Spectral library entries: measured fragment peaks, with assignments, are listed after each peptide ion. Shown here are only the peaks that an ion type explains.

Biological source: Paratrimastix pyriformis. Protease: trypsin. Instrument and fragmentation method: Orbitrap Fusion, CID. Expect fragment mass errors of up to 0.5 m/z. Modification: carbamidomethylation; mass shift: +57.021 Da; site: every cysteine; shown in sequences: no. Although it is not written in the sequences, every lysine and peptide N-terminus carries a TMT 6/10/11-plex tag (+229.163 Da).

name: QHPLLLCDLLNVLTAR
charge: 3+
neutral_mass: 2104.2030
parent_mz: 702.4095
masses: [296.69,347.24,353.39,358.30,410.01,460.22,461.24,466.63,495.30,496.32,546.30,559.29,604.27,660.61,673.33,674.51,717.41,774.28,786.53,787.53,806.29,818.41,819.31,823.90,880.40,899.54,900.45,931.59,932.61,1014.65,1015.70,1174.69,1287.85,1288.85]
heights: [5,26,43,8,60,22,6,40,44,11,20,14,61,100,55,20,16,44,41,14,23,13,5,62,61,18,5,14,5,23,10,21,11,9]
ion: ["b3++","y3","b4++","b1","b5++","y4","y4 isotope","b6++","b2","b2 isotope","b7++","y5","b8++","b9++","y6","y6 isotope","b10++","b11++","y7","y7 isotope","y14++","b5","b5 isotope","b12++","b13++","y8","y8 isotope","b6","b6 isotope","y9","y9 isotope","y10","y11","y11 isotope"]
Match probability: 99%

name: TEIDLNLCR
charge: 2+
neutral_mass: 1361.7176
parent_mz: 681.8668
masses: [331.33,432.37,460.30,562.30,573.42,657.38,673.03,675.35,676.35,688.46,790.46,791.37,801.49,903.42,915.57,1028.68,1032.68,1188.79]
heights: [8,7,17,5,13,7,49,100,6,44,12,5,8,10,12,13,12,7]
ion: ["b1","a2","b2","y4","b3","y5-H2O","prec-H2O++","y5","y5 isotope","b4","y6","y6 isotope","b5","y7","b6","b7","y8","b8"]
Match probability: 99%